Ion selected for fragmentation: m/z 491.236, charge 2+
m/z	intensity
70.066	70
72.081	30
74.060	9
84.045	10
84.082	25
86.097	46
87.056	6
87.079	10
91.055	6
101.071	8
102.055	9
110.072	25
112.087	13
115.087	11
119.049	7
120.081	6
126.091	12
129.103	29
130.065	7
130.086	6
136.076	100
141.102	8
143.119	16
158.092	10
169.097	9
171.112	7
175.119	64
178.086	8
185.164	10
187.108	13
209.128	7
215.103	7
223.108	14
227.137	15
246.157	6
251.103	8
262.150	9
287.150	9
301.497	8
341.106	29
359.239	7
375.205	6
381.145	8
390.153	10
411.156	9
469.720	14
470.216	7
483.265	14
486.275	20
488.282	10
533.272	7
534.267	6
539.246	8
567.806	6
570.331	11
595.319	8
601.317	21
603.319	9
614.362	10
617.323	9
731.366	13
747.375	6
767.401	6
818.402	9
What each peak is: 175.119: y1 +R, 359.239: y3 +AL, 488.282: y4 +E, 617.323: y5 +E, 731.366: y6 +N, 818.402: y7 +S, 251.103: b2 +YS, 158.092: y1-NH3, 223.108: a2, 84.045: immonium E-H2O, 86.097: immonium L/I, 87.056: immonium N, 102.055: immonium E, 112.087: immonium R-NH3, 136.076: immonium Y
Sequence: YSNEEALR
Confidence: 99%
Lower-ranked matches: none
Mods: none
Calculated monoisotopic mass: 980.4563 Da
Matched intensity: 35%
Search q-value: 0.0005
Source protein: SpoIIE family protein phosphatase (OGH68_27190, A0ABY6ICR1)
Location: 422-429
Taxon: Streptomyces peucetius
Observed mass: 980.457 Da

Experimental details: The sample under study is from Streptomyces peucetius subsp. caesius. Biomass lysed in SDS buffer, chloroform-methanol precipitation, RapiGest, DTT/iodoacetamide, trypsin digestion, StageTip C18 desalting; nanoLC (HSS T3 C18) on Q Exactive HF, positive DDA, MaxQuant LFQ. Proteins were subjected to digestion with trypsin. Setup: Q Exactive HF, HCD.